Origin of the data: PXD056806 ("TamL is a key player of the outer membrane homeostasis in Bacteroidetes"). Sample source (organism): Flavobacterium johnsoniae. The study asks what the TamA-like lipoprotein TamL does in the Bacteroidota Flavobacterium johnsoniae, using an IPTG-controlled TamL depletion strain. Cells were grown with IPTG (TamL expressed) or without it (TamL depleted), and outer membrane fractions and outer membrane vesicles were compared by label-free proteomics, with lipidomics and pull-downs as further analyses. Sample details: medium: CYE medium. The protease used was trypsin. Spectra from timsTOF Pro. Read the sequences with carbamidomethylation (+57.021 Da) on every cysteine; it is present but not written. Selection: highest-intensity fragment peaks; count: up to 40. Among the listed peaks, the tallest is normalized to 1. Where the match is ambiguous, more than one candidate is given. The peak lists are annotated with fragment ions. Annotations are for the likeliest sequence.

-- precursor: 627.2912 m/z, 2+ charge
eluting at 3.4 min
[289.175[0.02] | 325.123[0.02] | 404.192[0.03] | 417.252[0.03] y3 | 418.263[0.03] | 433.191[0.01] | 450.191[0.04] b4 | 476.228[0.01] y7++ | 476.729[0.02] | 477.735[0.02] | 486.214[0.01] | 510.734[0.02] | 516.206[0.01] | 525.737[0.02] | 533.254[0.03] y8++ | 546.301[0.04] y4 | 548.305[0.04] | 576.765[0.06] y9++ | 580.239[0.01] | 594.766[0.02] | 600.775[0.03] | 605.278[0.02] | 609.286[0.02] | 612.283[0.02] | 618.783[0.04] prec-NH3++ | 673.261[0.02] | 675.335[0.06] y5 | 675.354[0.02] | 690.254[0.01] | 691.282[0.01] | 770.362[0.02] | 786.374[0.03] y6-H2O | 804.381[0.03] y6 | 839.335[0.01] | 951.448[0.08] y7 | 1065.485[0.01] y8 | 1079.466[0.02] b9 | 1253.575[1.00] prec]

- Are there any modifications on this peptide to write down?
  The answer is no.

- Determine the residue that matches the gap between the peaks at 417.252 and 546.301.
  Gap: 129.049 | Match: glutamate (E) | Residue mass: 129.043

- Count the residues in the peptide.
  It has 10 residues.

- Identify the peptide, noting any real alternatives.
  TSNFEEEKNR
Probability: 0.99
Not ruled out: none found